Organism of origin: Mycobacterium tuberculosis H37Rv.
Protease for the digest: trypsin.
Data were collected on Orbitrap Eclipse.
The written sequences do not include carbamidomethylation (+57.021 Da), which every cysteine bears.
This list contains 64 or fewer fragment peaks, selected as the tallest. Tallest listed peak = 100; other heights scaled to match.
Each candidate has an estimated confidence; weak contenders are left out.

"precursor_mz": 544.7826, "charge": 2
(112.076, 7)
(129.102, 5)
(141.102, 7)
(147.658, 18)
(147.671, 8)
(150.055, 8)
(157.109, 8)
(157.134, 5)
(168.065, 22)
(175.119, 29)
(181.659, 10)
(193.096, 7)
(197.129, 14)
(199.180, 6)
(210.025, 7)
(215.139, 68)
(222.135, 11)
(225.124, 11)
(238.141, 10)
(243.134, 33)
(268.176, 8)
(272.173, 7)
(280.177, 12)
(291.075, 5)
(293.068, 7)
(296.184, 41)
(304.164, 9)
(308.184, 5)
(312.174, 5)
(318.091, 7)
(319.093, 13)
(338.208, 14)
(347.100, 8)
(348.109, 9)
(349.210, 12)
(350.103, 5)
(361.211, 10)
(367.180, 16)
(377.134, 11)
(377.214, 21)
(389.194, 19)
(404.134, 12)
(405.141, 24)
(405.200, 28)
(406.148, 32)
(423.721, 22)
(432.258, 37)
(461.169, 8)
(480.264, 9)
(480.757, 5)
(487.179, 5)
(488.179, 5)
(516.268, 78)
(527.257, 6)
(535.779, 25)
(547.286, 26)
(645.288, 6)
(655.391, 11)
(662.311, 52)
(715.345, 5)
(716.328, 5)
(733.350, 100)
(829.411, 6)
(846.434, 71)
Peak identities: 175.12: y(1) | 304.16: y(2) | 432.26: y(3) | 547.29: y(4) | 662.31: y(5) | 733.35: y(6) | 367.18: y(6)++ | 846.43: y(7) | 423.72: y(7)++ | 480.26: y(8)++ | 243.13: b(2) | 157.11: y(1)-H2O | 645.29: y(5)-NH3 | 715.35: y(6)-H2O | 716.33: y(6)-NH3 | 829.41: y(7)-NH3 | 225.12: b(2)-H2O | 338.21: b(3)-H2O | 215.14: a(2) | 535.78: precursor-H2O++
Candidate peptides: {"ELLADDKER": 0.99}
Elemental formula: C45H77N13O18
Calculated monoisotopic mass: 1087.5510 Da
Precursor mass error: -0.3 ppm
Explained intensity: 49%
Cleavages seen: 8 of 8
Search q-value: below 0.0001
From protein: Anthranilate synthase component 1 (trpE, P9WFX3)
Protein positions: 341-349
Measured neutral mass: 1087.551 Da